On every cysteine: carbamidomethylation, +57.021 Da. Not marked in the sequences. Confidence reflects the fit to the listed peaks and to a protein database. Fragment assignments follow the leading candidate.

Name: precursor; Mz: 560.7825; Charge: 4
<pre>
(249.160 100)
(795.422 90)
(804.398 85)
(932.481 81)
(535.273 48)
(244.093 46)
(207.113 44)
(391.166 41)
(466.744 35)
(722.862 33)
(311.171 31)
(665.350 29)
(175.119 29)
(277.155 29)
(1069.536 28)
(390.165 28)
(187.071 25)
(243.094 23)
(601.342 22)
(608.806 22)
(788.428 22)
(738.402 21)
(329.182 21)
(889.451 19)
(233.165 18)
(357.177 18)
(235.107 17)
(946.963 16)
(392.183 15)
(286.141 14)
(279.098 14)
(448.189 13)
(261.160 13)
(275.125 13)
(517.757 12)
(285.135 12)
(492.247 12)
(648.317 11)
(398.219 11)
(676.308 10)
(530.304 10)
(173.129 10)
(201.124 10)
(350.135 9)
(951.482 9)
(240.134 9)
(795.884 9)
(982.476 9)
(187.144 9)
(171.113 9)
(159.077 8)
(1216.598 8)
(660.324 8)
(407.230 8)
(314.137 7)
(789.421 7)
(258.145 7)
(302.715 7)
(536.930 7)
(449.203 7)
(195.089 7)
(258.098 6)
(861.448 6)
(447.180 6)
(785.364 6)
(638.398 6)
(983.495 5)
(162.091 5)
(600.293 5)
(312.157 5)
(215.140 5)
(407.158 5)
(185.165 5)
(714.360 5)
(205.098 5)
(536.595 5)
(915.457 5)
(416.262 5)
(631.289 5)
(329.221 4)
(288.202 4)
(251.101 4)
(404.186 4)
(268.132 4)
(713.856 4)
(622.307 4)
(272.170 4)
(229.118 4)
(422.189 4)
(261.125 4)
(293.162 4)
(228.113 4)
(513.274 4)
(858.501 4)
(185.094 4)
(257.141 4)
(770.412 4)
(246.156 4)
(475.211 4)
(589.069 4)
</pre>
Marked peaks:
- y(1)+, 175.119
- y(2)+, 288.202
- y(3)+, 416.262
- y(4)+, 530.304
- y(5)+, 601.342
- y(6)+, 738.402
- y(7)+, 795.422
- y(7)++, 398.219
- y(8)+, 932.481
- y(8)++, 466.744
- y(9)+, 1069.536
- y(9)++, 535.273
- y(10)+, 1216.598
- y(10)++, 608.806
- y(11)++, 665.350
- y(12)++, 722.862
- y(13)++, 804.398
- y(13)+++, 536.595
- y(15)++, 889.451
- y(16)++, 946.963
- y(17)++, 982.476
- b(2)+, 277.155
- y(4)-NH3+, 513.274
- y(4)-NH3++, 257.141
- y(8)-NH3+, 915.457
- y(10)-NH3++, 600.293
- y(12)-H2O++, 713.856
- y(12)-NH3++, 714.360
- y(13)-NH3++, 795.884
- a(2)+, 249.160
- int(AD-CO), 159.077
- int(GI), 171.113
- int(AD), 187.071
- int(HG), 195.089
- int(DL-CO), 201.124
- int(YA-CO), 207.113
- int(DL), 229.118
- int(LF-CO), 233.165
- int(YA), 235.107
- int(ADG), 244.093
- int(YD-CO), 251.101
- int(LF), 261.160
- int(HH), 275.125
- int(YD), 279.098
- int(FH), 285.135
- int(DGI), 286.141
- int(YAD), 350.135
- int(ADGI), 357.177
- int(IYD), 392.183
- int(YADG), 407.158
- int(DGIY), 449.203
- y(13)+++ isotope, 536.930
Proposed peptide: IYADGIYDLFHHGHANQLR
Confidence: very strong
Modified residues: none; Formula: C102H146N30O28; Monoisotopic mass: 2239.0923 Da; Matched intensity: 72%; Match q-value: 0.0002; Source protein: Putative choline-phosphate cytidylyltransferase (pcyt-1, P49583); Protein's organism: Caenorhabditis elegans; Precursor neutral mass: 2239.101 Da

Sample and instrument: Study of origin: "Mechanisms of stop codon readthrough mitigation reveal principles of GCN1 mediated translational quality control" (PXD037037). Species listed for the study: Caenorhabditis elegans and Homo sapiens. Peptides were produced with trypsin as the protease. Recorded with HCD fragmentation (instrument: Q Exactive HF).